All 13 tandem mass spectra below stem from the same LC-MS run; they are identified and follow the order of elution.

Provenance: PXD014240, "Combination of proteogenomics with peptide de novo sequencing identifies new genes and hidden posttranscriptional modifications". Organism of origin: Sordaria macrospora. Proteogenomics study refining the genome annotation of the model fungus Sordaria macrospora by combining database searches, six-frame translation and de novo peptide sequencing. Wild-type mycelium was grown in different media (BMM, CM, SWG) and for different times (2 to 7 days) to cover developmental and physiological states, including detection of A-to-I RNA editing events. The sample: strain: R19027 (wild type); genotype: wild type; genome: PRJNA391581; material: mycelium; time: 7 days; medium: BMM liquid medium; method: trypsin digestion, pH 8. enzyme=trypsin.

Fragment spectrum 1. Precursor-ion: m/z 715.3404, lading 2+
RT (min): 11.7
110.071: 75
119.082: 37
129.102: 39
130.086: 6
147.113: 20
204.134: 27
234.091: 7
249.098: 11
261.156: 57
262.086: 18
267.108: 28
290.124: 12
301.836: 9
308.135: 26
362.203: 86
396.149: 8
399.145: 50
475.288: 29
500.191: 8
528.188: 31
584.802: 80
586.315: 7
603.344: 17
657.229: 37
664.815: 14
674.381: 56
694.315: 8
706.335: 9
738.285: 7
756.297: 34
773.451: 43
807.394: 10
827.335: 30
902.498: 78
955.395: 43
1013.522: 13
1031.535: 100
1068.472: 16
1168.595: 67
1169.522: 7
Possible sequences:
1. TC(+57.02)HEEVAQITGGK, confident, 99%
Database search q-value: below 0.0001
Identified fragments: 110.07 -> imm H, 129.10 -> y1-H2O, 130.09 -> y1-NH3, 147.11 -> y1, 204.13 -> y2, 234.09 -> a2, 249.10 -> internal HE-H2O, 261.16 -> y3, 262.09 -> b2, 267.11 -> internal HE, 362.20 -> y4, 396.15 -> internal HEE, 399.15 -> b3, 475.29 -> y5, 500.19 -> a4, 528.19 -> b4, 584.80 -> y11^2+, 586.32 -> y6-NH3, 603.34 -> y6, 657.23 -> b5, 664.82 -> y12^2+, 674.38 -> y7, 706.34 -> p-H2O^2+, 738.29 -> b6-H2O, 756.30 -> b6, 773.45 -> y8, 827.34 -> b7, 902.50 -> y9, 955.40 -> b8, 1013.52 -> y10-H2O, 1031.54 -> y10, 1068.47 -> b9, 1168.60 -> y11, 1169.52 -> b10

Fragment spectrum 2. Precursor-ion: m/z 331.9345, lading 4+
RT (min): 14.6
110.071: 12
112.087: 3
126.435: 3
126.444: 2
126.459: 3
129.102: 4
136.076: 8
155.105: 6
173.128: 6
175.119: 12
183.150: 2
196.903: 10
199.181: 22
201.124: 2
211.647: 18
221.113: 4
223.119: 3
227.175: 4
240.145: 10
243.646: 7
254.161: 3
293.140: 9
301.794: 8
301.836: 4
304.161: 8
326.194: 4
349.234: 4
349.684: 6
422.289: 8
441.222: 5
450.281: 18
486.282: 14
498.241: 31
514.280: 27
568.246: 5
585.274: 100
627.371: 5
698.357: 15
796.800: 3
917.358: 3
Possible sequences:
1. M(+15.99)RPILLSGHER, confident, 99%
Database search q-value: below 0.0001
Identified fragments: 110.07 -> imm H, 112.09 -> imm R-NH3, 173.13 -> internal LS-CO, 175.12 -> y1, 199.18 -> internal IL-CO, 201.12 -> internal LS, 221.11 -> y3^2+, 227.18 -> internal IL, 240.15 -> b2-CH4SO, 254.16 -> internal RP, 293.14 -> y5^2+, 304.16 -> y2, 349.68 -> y6^2+, 441.22 -> y3, 450.28 -> b4-CH4SO, 486.28 -> a4, 498.24 -> y4, 514.28 -> b4, 568.25 -> y5-NH3, 585.27 -> y5, 698.36 -> y6

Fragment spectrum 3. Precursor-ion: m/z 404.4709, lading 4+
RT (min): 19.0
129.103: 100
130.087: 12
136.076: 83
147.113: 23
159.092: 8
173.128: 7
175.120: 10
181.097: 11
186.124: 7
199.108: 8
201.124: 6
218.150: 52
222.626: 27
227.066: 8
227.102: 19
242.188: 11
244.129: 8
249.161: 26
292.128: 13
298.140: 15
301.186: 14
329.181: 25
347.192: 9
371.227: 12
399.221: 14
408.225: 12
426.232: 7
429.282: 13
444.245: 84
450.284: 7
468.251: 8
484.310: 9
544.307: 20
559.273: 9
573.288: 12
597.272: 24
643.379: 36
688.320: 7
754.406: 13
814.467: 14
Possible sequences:
1. IKEIKDSLEDPEAK, confident, 99%
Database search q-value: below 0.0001
Identified fragments: 129.10 -> y1-H2O, 130.09 -> y1-NH3, 147.11 -> y1, 201.12 -> y2-NH3, 218.15 -> y2, 222.63 -> y4^2+, 242.19 -> b2, 298.14 -> internal PEA, 329.18 -> y3-H2O, 347.19 -> y3, 371.23 -> b3, 399.22 -> b7-NH3^2+, 426.23 -> y4-H2O, 444.25 -> y4, 484.31 -> b4, 559.27 -> y5, 688.32 -> y6, 814.47 -> b7

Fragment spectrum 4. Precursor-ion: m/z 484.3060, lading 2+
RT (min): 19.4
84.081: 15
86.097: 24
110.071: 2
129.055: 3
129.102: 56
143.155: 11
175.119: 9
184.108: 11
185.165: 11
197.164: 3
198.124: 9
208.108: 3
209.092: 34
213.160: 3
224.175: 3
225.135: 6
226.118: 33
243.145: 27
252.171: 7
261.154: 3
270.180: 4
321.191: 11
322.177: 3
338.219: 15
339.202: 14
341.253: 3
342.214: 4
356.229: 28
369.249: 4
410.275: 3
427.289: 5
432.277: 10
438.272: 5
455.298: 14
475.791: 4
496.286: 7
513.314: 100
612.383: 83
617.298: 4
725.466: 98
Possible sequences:
1. NKLVPQLR, confident, 99%
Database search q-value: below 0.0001
Identified fragments: 84.08 -> imm K-NH3, 86.10 -> imm L/I, 175.12 -> y1, 185.17 -> internal LV-CO, 213.16 -> internal LV, 225.14 -> b2-H2O, 226.12 -> b2-NH3, 243.15 -> b2, 338.22 -> b3-H2O, 339.20 -> b3-NH3, 341.25 -> internal KLV, 356.23 -> b3, 438.27 -> b4-NH3, 455.30 -> b4, 475.79 -> p-NH3^2+, 496.29 -> y4-NH3, 513.31 -> y4, 612.38 -> y5, 725.47 -> y6

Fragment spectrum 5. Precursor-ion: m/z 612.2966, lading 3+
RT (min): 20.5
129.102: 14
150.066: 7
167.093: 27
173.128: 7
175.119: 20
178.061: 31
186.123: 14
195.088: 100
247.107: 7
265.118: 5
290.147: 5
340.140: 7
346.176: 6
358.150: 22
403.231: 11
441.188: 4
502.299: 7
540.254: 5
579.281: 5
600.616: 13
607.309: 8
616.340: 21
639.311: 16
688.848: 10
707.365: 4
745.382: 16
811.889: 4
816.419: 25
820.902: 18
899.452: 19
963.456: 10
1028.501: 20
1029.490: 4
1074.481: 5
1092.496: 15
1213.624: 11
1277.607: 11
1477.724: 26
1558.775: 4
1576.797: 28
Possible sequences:
1. GHYTVGKEM(+15.99)AENVLDR, confident, 99%
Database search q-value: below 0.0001
Identified fragments: 167.09 -> a2, 175.12 -> y1, 186.12 -> internal GK, 195.09 -> b2, 247.11 -> internal YT-H2O, 265.12 -> internal YT, 290.15 -> y2, 340.14 -> b3-H2O, 358.15 -> b3, 403.23 -> y3, 441.19 -> b4-H2O, 502.30 -> y4, 540.25 -> b5-H2O, 607.31 -> y11-CH4SO^2+, 616.34 -> y5, 639.31 -> y11^2+, 688.85 -> y12^2+, 745.38 -> y6, 811.89 -> y14-H2O^2+, 816.42 -> y7, 820.90 -> y14^2+, 899.45 -> y8-CH4SO, 963.46 -> y8, 1028.50 -> y9-CH4SO, 1074.48 -> y9-H2O, 1092.50 -> y9, 1213.62 -> y11-CH4SO, 1277.61 -> y11, 1477.72 -> y13, 1576.80 -> y14-CH4SO

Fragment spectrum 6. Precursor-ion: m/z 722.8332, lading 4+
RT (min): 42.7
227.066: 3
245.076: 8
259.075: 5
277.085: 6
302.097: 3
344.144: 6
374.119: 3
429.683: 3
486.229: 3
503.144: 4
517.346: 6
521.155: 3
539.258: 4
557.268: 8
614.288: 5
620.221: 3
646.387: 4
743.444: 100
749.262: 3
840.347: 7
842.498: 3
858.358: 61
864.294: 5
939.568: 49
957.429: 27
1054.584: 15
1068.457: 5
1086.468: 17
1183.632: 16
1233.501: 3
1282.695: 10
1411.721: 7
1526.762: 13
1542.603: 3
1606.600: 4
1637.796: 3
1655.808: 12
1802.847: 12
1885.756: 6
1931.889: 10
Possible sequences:
1. EREAAGEDVEM(+15.99)EDEVEDPVPELTKR, confident, 99%
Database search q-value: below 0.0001
Identified fragments: 227.07 -> internal ED-H2O, 245.08 -> internal ED, 259.08 -> internal EM(+15.99)-H2O, 277.09 -> internal EM(+15.99), 302.10 -> internal GED, 344.14 -> internal EDV, 374.12 -> internal EDE, 429.68 -> b8^2+, 486.23 -> b4, 517.35 -> y4, 521.16 -> internal EM(+15.99)ED, 539.26 -> b5-H2O, 557.27 -> b5, 614.29 -> b6, 646.39 -> y5, 743.44 -> y6, 840.35 -> b8-H2O, 842.50 -> y7, 858.36 -> b8, 939.57 -> y8, 957.43 -> b9, 1054.58 -> y9, 1068.46 -> b10-H2O, 1086.47 -> b10, 1183.63 -> y10, 1233.50 -> b11, 1282.70 -> y11, 1526.76 -> y13, 1606.60 -> b14, 1637.80 -> y14-H2O, 1655.81 -> y14, 1802.85 -> y15, 1885.76 -> b17-CH4SO, 1931.89 -> y16

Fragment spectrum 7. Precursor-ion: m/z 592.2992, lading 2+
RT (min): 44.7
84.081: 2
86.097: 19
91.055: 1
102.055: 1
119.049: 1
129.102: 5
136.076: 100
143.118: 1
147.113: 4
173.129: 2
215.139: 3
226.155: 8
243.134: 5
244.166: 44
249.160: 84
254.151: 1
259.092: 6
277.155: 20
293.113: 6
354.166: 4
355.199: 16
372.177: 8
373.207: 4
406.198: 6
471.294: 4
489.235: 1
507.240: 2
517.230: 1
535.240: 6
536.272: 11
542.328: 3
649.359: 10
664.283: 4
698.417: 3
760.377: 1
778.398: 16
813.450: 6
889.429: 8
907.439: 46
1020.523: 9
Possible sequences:
1. YLEELYEPK, confident, 99%
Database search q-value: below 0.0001
Identified fragments: 84.08 -> imm K-NH3, 86.10 -> imm L/I, 102.06 -> imm E, 129.10 -> y1-H2O, 136.08 -> imm Y, 147.11 -> y1, 215.14 -> internal LE-CO, 226.16 -> y2-H2O, 243.13 -> internal LE, 244.17 -> y2, 249.16 -> a2, 259.09 -> internal EE, 277.16 -> b2, 293.11 -> internal YE, 354.17 -> internal LEE-H2O, 355.20 -> y3-H2O, 372.18 -> internal LEE, 373.21 -> y3, 406.20 -> b3, 517.23 -> b4-H2O, 535.24 -> b4, 536.27 -> y4, 649.36 -> y5, 778.40 -> y6, 889.43 -> y7-H2O, 907.44 -> y7, 1020.52 -> y8

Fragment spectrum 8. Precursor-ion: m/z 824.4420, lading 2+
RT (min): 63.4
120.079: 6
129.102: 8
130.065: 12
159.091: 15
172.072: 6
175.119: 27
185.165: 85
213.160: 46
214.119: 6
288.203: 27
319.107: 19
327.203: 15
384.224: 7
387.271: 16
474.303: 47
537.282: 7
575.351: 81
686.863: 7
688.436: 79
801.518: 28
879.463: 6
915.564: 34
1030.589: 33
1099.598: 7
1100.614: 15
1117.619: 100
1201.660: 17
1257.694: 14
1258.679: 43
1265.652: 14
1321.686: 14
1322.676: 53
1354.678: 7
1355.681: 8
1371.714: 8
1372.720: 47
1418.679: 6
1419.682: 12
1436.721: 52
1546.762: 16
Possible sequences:
1. IVNGM(+15.99)SDNLLTSVIR, confident, 99%
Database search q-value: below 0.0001
Identified fragments: 172.07 -> internal NG, 175.12 -> y1, 185.17 -> a2, 213.16 -> b2, 214.12 -> internal VN, 288.20 -> y2, 319.11 -> internal NGM(+15.99), 327.20 -> b3, 384.22 -> b4, 387.27 -> y3, 474.30 -> y4, 575.35 -> y5, 688.44 -> y6, 801.52 -> y7, 915.56 -> y8, 1030.59 -> y9, 1117.62 -> y10, 1321.69 -> y12, 1371.71 -> y13-CH4SO

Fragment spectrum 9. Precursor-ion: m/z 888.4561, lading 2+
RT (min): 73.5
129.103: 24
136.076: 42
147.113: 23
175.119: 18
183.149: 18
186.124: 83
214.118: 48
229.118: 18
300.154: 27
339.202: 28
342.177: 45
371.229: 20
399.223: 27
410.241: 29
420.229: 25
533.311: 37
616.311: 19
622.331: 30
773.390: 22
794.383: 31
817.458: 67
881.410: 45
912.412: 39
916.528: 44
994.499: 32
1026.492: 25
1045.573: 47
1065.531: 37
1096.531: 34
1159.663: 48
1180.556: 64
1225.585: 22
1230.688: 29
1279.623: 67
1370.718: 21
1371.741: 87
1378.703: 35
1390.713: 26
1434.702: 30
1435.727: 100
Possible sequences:
1. LDSAC(+57.02)ALEVGQVLC(+57.02)IK, fairly confident, 90%
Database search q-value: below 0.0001
Identified fragments: 129.10 -> y1-H2O, 147.11 -> y1, 229.12 -> b2, 420.23 -> y3, 533.31 -> y4, 817.46 -> y7, 916.53 -> y8, 1045.57 -> y9, 1225.59 -> b12-H2O

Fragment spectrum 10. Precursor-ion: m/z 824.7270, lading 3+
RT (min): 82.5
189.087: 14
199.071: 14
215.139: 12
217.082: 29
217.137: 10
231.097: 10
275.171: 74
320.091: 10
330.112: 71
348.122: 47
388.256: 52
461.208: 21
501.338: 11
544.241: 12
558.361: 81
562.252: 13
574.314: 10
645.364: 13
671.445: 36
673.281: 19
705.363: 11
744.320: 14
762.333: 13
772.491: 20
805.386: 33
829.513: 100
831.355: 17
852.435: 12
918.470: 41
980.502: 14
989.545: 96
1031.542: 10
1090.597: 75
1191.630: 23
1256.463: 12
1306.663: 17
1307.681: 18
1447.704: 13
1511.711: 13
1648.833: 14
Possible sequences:
1. DTMLTEASLGM(+15.99)DTTC(+57.02)GTLGLIGAK, confident, 99%
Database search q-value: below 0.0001
Identified fragments: 189.09 -> a2, 199.07 -> b2-H2O, 215.14 -> internal LT, 217.08 -> b2, 231.10 -> internal TE, 275.17 -> y3, 320.09 -> internal GM(+15.99)D, 330.11 -> b3-H2O, 348.12 -> b3, 388.26 -> y4, 461.21 -> b4, 501.34 -> y5, 544.24 -> b5-H2O, 558.36 -> y6, 562.25 -> b5, 671.45 -> y7, 673.28 -> b6-H2O, 744.32 -> b7-H2O, 762.33 -> b7, 772.49 -> y8, 829.51 -> y9, 831.36 -> b8-H2O, 989.55 -> y10, 1090.60 -> y11, 1191.63 -> y12, 1306.66 -> y13

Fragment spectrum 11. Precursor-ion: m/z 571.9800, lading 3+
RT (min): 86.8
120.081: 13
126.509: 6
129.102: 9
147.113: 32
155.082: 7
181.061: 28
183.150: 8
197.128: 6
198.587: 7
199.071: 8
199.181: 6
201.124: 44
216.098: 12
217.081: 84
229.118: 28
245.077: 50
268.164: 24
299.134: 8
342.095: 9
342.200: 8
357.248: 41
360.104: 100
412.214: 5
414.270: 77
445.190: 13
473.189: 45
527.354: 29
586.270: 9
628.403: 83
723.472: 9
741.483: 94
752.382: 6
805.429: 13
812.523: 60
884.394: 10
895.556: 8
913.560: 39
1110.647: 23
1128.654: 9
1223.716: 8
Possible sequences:
1. DEDILSQTALTLGPLK, confident, 99%
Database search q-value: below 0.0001
Identified fragments: 129.10 -> y1-H2O, 147.11 -> y1, 155.08 -> internal GP, 201.12 -> internal LS, 216.10 -> internal SQ, 217.08 -> a2, 229.12 -> internal DI, 245.08 -> b2, 268.16 -> internal LGP, 342.10 -> b3-H2O, 342.20 -> internal DIL, 357.25 -> y3, 360.10 -> b3, 414.27 -> y4, 445.19 -> a4, 473.19 -> b4, 527.35 -> y5, 586.27 -> b5, 628.40 -> y6, 723.47 -> y7-H2O, 741.48 -> y7, 812.52 -> y8, 884.39 -> b8-H2O, 895.56 -> y9-H2O, 913.56 -> y9, 1110.65 -> y11-H2O, 1128.65 -> y11, 1223.72 -> y12-H2O

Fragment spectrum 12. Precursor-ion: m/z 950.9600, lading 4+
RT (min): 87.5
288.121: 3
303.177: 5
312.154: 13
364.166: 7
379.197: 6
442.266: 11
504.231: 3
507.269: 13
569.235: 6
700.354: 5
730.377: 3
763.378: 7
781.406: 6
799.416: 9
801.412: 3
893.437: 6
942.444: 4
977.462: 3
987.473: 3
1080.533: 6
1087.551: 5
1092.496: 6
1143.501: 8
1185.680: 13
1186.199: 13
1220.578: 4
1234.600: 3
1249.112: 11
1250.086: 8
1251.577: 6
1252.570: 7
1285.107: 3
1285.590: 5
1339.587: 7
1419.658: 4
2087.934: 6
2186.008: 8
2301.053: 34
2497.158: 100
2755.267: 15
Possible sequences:
1. VTSSEPVVFTGEAPVDVDATSFFFKDEEEAQPTPK, fairly confident, 90%
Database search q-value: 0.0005
Identified fragments: 288.12 -> internal TGE, 312.15 -> internal PVD, 442.27 -> y4, 504.23 -> b5, 700.35 -> b7, 781.41 -> b8-H2O, 799.42 -> b8, 942.44 -> y16-NH3^2+, 977.46 -> y17-H2O^2+, 1143.50 -> y10, 1234.60 -> y34^3+, 1249.11 -> y22^2+, 1419.66 -> y26-NH3^2+, 2186.01 -> y19, 2301.05 -> y20, 2497.16 -> y22, 2755.27 -> b26-H2O

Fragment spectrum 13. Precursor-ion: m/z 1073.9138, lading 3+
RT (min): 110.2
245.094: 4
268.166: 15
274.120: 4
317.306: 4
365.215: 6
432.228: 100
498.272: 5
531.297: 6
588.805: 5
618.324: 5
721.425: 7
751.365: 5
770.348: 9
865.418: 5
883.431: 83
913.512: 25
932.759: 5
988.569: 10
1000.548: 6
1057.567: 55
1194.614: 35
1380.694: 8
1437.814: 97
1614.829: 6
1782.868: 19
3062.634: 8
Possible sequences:
1. HSLDAM(+15.99)VLPTLWSTTLPAVLGSPVVSVPMGK, fairly confident, 90%
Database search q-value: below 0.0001
Identified fragments: 268.17 -> internal PAV, 274.12 -> internal WS, 432.23 -> y4, 498.27 -> internal PTLW, 531.30 -> y5, 588.81 -> b11-H2O^2+, 618.32 -> y6, 770.35 -> b7, 865.42 -> b8-H2O, 883.43 -> b8, 913.51 -> y9, 1000.55 -> y10, 1057.57 -> y11, 1194.61 -> b11, 1380.69 -> b12, 1437.81 -> y15